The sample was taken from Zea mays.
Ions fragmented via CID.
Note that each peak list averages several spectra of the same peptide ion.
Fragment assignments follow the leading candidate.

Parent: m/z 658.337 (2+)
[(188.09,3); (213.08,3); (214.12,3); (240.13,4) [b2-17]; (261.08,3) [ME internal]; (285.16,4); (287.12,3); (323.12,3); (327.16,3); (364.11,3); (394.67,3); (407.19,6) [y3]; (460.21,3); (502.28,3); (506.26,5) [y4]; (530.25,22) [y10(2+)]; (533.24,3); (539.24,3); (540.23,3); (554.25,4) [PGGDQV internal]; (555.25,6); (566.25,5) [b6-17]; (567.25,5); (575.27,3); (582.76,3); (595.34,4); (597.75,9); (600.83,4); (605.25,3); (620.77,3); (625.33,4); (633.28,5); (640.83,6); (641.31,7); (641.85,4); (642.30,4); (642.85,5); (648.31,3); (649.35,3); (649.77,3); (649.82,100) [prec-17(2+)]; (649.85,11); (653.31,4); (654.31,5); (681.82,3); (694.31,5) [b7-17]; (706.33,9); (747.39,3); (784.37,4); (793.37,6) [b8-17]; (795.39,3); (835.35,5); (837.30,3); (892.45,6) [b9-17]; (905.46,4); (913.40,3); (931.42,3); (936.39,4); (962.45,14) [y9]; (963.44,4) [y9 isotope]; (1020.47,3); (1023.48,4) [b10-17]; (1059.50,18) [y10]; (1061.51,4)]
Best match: QKPGGDQVVMEK (0.90)
Elemental formula: C55H94N16O19S; Monoisotopic mass: 1314.6602 Da; Cleavages seen: 4 of 11; Stretches of unproven order: Q1-K2, G4-V8, M10-K12